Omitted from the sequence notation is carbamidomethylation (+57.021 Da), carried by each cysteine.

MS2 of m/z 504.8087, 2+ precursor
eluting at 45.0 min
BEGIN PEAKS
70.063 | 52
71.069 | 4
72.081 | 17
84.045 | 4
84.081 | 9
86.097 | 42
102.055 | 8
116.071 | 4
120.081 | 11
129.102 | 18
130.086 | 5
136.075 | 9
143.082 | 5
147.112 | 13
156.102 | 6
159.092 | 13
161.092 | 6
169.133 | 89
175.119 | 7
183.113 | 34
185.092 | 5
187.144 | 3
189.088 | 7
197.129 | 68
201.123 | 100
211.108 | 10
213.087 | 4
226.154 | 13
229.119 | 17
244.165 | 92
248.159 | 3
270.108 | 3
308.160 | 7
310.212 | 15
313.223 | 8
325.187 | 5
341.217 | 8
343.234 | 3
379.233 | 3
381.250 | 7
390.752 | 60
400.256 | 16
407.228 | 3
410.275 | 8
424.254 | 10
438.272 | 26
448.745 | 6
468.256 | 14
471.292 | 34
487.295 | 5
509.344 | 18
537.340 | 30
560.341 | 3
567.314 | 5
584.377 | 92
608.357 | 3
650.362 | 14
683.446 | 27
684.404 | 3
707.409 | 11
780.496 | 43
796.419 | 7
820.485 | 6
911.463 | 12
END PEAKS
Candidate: EVPVIAGVPK
Reliability: 99%
Formula: C47H81N11O13 | Theoretical neutral mass: 1007.6015 Da | Precursor error: +1.3 ppm | Explained intensity: 74% | Source protein: Beta-mannosidase B (SMACR_01576, A0A8S8ZWR7) | Position in protein: 737-746 | Species: Sordaria macrospora
Fragment annotation: y1 = 147.11, y2 = 244.17, y3 = 343.23, y4 = 400.26, y5 = 471.29, y6 = 584.38, y7 = 683.45, y8 = 780.50, y8 2+ = 390.75, b2 = 229.12, y1-H2O = 129.10, y1-NH3 = 130.09, y2-H2O = 226.15, b2-H2O = 211.11, b3-H2O = 308.16, b4-H2O = 407.23, a1 = 102.06, a2 = 201.12, internal VP-CO = 169.13, internal VP = 197.13, internal PVI = 310.21, internal AGVP = 325.19, internal VIAG = 341.22, internal PVIA = 381.25, internal PVIAG = 438.27, internal PVIAGV = 537.34, immonium V = 72.08, immonium E-H2O = 84.05, immonium K-NH3 = 84.08, immonium L/I = 86.10

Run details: In terms of species, the sample is from Sordaria macrospora. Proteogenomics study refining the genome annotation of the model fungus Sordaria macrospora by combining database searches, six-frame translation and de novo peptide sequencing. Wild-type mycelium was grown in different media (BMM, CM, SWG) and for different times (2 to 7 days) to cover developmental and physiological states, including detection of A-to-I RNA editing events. Conditions of this sample: strain: R19027 (wild type); genotype: wild type; genome: PRJNA391581; material: mycelium; time: 7 days; medium: BMM liquid medium; method: trypsin digestion, pH 8. Cleaved with trypsin.